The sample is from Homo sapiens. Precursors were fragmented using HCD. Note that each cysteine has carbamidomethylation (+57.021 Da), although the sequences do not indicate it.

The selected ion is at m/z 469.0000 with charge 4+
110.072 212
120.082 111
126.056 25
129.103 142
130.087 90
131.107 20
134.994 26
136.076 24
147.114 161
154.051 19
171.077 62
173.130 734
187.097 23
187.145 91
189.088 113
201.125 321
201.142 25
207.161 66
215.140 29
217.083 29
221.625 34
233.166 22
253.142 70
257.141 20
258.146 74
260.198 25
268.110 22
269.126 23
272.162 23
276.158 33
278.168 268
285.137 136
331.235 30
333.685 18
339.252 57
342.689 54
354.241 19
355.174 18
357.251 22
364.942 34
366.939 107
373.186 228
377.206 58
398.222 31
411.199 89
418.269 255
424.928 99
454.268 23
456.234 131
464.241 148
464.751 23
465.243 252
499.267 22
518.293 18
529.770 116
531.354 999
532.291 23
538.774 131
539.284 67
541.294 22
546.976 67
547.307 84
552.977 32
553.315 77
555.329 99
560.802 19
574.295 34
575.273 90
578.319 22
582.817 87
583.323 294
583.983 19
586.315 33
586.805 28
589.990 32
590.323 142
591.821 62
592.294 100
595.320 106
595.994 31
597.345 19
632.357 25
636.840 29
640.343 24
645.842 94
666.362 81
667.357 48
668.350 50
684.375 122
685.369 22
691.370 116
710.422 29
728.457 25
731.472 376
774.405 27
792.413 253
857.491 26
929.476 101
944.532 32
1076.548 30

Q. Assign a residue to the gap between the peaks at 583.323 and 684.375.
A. Gap of 101.052 observed, consistent with residue mass 101.048 for threonine (T).

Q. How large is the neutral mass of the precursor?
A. (m/z − 1.00728) × 4 = 1871.971 Da.

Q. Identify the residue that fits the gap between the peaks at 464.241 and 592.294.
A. The gap equals 128.053 and corresponds to glutamine (Q), which has a residue mass of 128.059.

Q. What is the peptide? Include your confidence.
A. SERPLTLFHTVQSTEK 90%

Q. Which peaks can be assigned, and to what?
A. immonium H (110.072), immonium F (120.082), y1-H2O (129.103), y1-NH3 (130.087), y1 (147.114), int TV-CO (173.130), b3++ (187.097), int LT-CO (187.145), a2 (189.088), int TV (201.125), int LT (215.140), b2 (217.083), int FH-CO (257.141), y2-H2O (258.146), y2 (276.158), int FH (285.137), b6-H2O++ (333.685), b6++ (342.689), b3-H2O (355.174), b3 (373.186), y3 (377.206), int LFH (398.222), y8-H2O++ (456.234), y4 (464.241), p-NH3++++ (464.751), y8++ (465.243), int TLFH (499.267), y9-H2O++ (529.770), b9-H2O++ (532.291), y9++ (538.774), b9++ (541.294), y14+++ (552.977), a5 (555.329), y5-H2O (574.295), y5-NH3 (575.273), b10-H2O++ (582.817), b5 (583.323), y10-H2O++ (586.315), y10-NH3++ (586.805), b10++ (591.821), y5 (592.294), y10++ (595.320), y15+++ (595.994), b11-H2O++ (632.357), y11-H2O++ (636.840), y11++ (645.842), b6-H2O (666.362), b6-NH3 (667.357), b6 (684.375), y6 (691.370), y7-H2O (774.405), y7 (792.413), y8 (929.476), b8 (944.532), y9 (1076.548)